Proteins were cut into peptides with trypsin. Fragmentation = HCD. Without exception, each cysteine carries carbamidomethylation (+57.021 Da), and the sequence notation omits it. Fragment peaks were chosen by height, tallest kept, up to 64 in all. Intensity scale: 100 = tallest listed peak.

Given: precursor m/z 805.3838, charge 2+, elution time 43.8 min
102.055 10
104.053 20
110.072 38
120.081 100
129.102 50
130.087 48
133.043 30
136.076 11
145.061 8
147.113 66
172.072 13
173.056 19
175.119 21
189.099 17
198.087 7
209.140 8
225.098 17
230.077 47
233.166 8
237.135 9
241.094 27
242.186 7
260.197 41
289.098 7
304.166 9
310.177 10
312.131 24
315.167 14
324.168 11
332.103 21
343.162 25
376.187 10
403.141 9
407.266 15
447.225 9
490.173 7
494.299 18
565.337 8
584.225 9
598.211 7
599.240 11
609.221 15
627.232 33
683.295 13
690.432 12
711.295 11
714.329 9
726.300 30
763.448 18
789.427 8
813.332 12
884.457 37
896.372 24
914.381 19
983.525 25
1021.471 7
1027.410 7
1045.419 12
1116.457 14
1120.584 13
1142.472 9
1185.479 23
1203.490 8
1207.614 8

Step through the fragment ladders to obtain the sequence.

Neutral precursor mass: 1608.753 Da, from m/z 805.3838 at charge 2+.

y ladder, starting at 19.018 for water plus a proton, read from the C-terminus:
y1 147.113: +128.095 = K
y2 260.197: +113.084 = L/I
y3 407.266: +147.069 = F
y4 494.299: +87.033 = S
y5 565.337: +71.038 = A
y? 884.457: +319.120 = a gap (residues unknown)
y? 983.525: +99.068 = V
y? 1120.584: +137.059 = H
y? 1207.614: +87.030 = S
What is left from the last y ion to MH+: 402.15 = a gap (residues unknown)

b series, N-terminal residue first, counted from a proton (1.007):
b2 172.072: +171.065 = tentatively G + N, order unknown
b3 332.103: +160.031 = C(+57.02)
b4 403.141: +71.038 = A
b5 490.173: +87.032 = S
b6 627.232: +137.059 = H
b7 726.300: +99.068 = V
b8 813.332: +87.032 = S
b9 914.381: +101.049 = T
b10 1045.419: +131.038 = M
b11 1116.457: +71.038 = A
b12 1203.490: +87.033 = S
Step from the final b ion to the whole peptide (MH+ - H2O): 388.26 = a gap (residues unknown)

Together the steps give [171.065 Da]CASHVSTMASFLK, with each open stretch written as its mass. I and L are not distinguished.

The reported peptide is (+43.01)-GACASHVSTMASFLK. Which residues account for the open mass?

171.065 Da is (+43.01)-GA, whose residues add up to 171.064.
Whole peptide: calculated 1608.739 Da, measured 1608.753.

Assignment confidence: confident, 99%
Explained peaks: imm(M) at 104.053 | imm(H) at 110.072 | imm(F) at 120.081 | y1-H2O+ at 129.102 | y1-NH3+ at 130.087 | imm(C(cam)) at 133.043 | y1+ at 147.113 | b2+ at 172.072 | int HV-CO at 209.140 | int SH at 225.098 | int HV at 237.135 | y2-H2O+ at 242.186 | y2+ at 260.197 | int SHV at 324.168 | b3+ at 332.103 | b4+ at 403.141 | y3+ at 407.266 | b5+ at 490.173 | y4+ at 494.299 | y5+ at 565.337 | a6+ at 599.240 | b6-H2O+ at 609.221 | b6+ at 627.232 | b7+ at 726.300 | b8+ at 813.332 | y8+ at 884.457 | b9-H2O+ at 896.372 | b9+ at 914.381 | y9+ at 983.525 | b10-H2O+ at 1027.410 | b10+ at 1045.419 | b11+ at 1116.457 | y10+ at 1120.584 | b12-H2O+ at 1185.479 | b12+ at 1203.490 | y11+ at 1207.614